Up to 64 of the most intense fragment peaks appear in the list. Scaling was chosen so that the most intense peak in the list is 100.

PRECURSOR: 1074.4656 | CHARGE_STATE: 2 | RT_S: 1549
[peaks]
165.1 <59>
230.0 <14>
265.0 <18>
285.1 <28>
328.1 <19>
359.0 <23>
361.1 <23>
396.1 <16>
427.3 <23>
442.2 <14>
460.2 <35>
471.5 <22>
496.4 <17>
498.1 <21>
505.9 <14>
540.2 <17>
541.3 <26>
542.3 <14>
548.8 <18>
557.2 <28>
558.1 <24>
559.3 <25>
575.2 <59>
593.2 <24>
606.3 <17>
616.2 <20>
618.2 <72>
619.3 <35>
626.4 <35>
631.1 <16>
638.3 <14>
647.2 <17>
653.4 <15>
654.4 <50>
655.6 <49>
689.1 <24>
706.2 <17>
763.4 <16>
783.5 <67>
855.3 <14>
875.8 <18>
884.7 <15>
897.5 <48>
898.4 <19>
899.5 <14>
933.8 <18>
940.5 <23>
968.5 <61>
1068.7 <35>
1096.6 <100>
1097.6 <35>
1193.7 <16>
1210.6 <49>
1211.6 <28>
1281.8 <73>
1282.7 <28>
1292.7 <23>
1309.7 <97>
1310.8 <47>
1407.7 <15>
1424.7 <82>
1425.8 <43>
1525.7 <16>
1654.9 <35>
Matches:
- NGRVNIENAQNVDTENDMD (0.99)
Theoretical neutral mass: 2146.9185 Da
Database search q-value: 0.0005
From protein: Uncharacterized protein (Ccel_0254, B8I561)
Protein positions: 298-316
Species: Ruminiclostridium cellulolyticum
Residues the ladder does not order: N1-R3, N16-D17, M18-D19
Assignments:
1096.6  b10
1309.7  b12
1424.7  b13
783.5  b7
968.5  b9
654.4  b6
1210.6  b11
897.5  b8
1310.8  b12+i
1425.8  b13+i
626.4  a6
1097.6  b10+i
1654.9  b15
1211.6  b11+i
541.3  b5
1292.7  b12-NH3
427.3  b4
328.1  b3
898.4  b8+i
265.0  y2
706.2  y6-H2O
763.4  b14²⁺
1193.7  b11-NH3
1525.7  b14
1407.7  b13-NH3

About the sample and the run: Sample conditions: organism: Ruminiclostridium cellulolyticum + Desulfovibrio vulgaris + Methanospirillum hungatei + Methanosaeta concilii; strain: H10 + Hildenborough + JF-1 + GP6; material: cells (quad-culture cell pellet); medium: modified VM medium with 10 g/L cellulose. The proteins underwent trypsin digestion. Acquisition: HCD on LTQ Orbitrap Elite. The fragment scans are low resolution (about ±0.5 m/z).